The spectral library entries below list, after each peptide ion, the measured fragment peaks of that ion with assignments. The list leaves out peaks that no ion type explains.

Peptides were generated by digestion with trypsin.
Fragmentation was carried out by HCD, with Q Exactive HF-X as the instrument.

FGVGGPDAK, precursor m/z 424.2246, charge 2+
1) 120.082;100 <imm. F>
2) 129.104;30 <y1-H2O+>
3) 130.088;5 <y1-NH3+>
4) 147.115;9 <y1+>
5) 157.099;3 <int GV>
6) 177.104;14 <a2+>
7) 200.142;3 <y2-H2O+>
8) 201.126;4 <y2-NH3+>
9) 205.100;32 <b2+>
10) 213.089;5 <int PD>
11) 218.153;15 <y2+>
12) 270.111;3 <int GPD>
13) 284.128;2 <int PDA>
14) 304.170;2 <b3+>
15) 327.134;5 <int GGPD>
16) 430.233;7 <y4+>
17) 487.257;10 <y5+>
18) 526.271;3 <y6-H2O+>
19) 544.279;57 <y6+>
20) 643.349;18 <y7+>
21) 700.370;37 <y8+>
Confidence: 99%

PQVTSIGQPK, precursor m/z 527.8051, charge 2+
1) 101.073;17 <imm. Q>
2) 129.104;60 <y1-H2O+>
3) 130.088;18 <y1-NH3+>
4) 147.115;37 <y1+>
5) 198.126;18 <a2+>
6) 208.111;9 <b2-H2O+>
7) 209.094;13 <b2-NH3+>
8) 226.122;100 <b2+>
9) 226.157;9 <y2-H2O+>
10) 244.169;57 <y2+>
11) 325.191;22 <b3+>
12) 429.253;13 <y4+>
13) 470.275;9 <y9-H2O++>
14) 519.289;22 <precursor-NH3++>
15) 629.371;14 <y6+>
16) 730.419;46 <y7+>
17) 829.489;59 <y8+>
18) 957.547;16 <y9+>
Confidence: 99%

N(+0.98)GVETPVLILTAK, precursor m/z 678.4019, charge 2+
1) 102.057;23 <imm. E>
2) 129.104;56 <y1-H2O+>
3) 130.088;36 <y1-NH3+>
4) 147.115;77 <y1+>
5) 173.058;23 <b2+>
6) 201.126;69 <y2-NH3+>
7) 244.132;37 <a3+>
8) 272.128;54 <b3+>
9) 310.216;12 <int PVL>
10) 330.171;15 <int VET>
11) 401.172;14 <b4+>
12) 427.795;19 <y8++>
13) 432.287;24 <y4+>
14) 658.455;15 <y6+>
15) 854.583;100 <y8+>
16) 955.632;37 <y9+>
17) 1066.667;12 <y10-H2O+>
18) 1084.675;47 <y10+>
Confidence: 98%